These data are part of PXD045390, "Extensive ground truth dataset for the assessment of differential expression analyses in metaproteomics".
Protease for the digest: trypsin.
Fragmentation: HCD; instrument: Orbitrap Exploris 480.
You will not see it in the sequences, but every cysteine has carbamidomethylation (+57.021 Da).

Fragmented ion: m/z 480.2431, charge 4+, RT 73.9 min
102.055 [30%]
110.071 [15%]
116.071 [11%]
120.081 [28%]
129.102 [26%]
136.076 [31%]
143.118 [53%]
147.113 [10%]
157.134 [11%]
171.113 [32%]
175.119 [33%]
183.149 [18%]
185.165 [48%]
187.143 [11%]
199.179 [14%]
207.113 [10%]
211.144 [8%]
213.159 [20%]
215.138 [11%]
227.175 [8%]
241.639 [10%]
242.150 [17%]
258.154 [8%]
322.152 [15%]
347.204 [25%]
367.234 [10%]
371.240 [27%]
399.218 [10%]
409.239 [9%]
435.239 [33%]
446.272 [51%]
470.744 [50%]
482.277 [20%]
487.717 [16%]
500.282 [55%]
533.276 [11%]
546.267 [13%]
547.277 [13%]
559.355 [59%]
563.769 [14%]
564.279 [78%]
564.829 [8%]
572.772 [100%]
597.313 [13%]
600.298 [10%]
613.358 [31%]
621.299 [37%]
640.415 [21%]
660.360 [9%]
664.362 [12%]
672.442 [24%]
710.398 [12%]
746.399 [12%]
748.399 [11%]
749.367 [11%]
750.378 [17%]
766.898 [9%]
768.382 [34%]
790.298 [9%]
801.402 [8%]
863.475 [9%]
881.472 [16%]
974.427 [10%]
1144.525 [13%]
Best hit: AVALHGDHLDDPLEIM[+15.9949]R, almost certain, 99%
Modified residues: oxidation on M16 | Calculated monoisotopic mass: 1916.9414 Da | Precursor mass error: +1.0 ppm | Matched intensity: 41% | Cleavages seen: 9 of 16 | Order not shown by the fragments: A1-V2, L4-H8, L9-D11
Peaks accounted for:
- 102.055: immonium E
- 110.071: immonium H
- 143.118: a2
- 171.113: b2
- 175.119: y1
- 242.150: b3
- 258.154: y2-CH4SO
- 322.152: y2
- 371.240: y3-CH4SO
- 435.239: y3
- 500.282: y4-CH4SO
- 546.267: y4-H2O
- 563.769: b11-H2O++
- 564.279: y4
- 572.772: b11++
- 621.299: b12++
- 801.402: b8
- 1144.525: b11
Probably co-isolated: EKNIDPAILVTAR/3 at m/z 480.61, with y3 347.204, y4 446.272, y5 559.355, b5 600.298, y6 672.442, b8 881.472